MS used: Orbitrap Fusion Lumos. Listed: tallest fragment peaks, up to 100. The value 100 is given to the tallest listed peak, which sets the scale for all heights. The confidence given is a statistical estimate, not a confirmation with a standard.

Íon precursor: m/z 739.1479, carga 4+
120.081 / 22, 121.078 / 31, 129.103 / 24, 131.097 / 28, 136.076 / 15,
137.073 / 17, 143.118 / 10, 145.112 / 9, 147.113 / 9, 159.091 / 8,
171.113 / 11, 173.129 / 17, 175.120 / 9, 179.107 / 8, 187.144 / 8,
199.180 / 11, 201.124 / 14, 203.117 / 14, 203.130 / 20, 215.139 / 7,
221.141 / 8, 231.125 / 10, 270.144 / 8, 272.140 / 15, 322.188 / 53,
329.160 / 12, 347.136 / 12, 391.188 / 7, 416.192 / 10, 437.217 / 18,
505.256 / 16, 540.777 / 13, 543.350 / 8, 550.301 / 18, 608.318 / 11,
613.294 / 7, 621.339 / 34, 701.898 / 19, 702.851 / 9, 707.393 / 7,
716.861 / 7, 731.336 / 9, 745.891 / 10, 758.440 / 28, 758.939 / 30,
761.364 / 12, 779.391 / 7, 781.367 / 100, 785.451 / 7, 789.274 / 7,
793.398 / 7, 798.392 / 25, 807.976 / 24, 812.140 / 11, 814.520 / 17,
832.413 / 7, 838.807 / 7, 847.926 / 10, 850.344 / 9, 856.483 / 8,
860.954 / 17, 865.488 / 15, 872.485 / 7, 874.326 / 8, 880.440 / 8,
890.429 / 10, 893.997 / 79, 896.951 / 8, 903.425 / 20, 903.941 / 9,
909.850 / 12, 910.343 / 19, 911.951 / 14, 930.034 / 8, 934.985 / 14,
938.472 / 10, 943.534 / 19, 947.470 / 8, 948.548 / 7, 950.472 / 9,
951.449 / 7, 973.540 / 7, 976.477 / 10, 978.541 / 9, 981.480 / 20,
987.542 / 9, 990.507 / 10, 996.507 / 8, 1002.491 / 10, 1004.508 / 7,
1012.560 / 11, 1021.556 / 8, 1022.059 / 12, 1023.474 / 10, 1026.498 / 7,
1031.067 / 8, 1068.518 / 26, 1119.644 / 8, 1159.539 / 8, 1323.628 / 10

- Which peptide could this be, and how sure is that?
  TLLDHYKHPALLLVDGVSSIC[Carbamidomethyl]ALDFR (prob. 0.99)

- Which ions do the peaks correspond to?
  120.081 (imm(F)) | 136.076 (imm(Y)) | 173.129 (internal-SI-CO) | 175.120 (y1) | 187.144 (a2) | 201.124 (internal-SI) | 215.139 (b2) | 322.188 (y2) | 391.188 (y6++) | 437.217 (y3) | 550.301 (y4) | 621.339 (y5) | 701.898 (b12++) | 758.440 (b13++) | 758.939 (b13++ isotope) | 781.367 (y6) | 807.976 (b14++) | 856.483 (b15-H2O++) | 865.488 (b15++) | 893.997 (b16++) | 943.534 (b17++) | 978.541 (b18-NH3++) | 981.480 (y8) | 1021.556 (b19-H2O++) | 1022.059 (b19-NH3++) | 1068.518 (y9)

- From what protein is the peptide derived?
  Serine--glyoxylate aminotransferase (AGT1, Q56YA5), residues 161 to 186.

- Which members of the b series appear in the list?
  b2, b12, b13, b14, b15, b16 and b17.

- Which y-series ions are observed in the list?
  y1, y2, y3, y4, y5, y6, y8 and y9.

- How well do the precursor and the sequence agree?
  The error is +3.2 ppm relative to the theoretical m/z of 739.1456.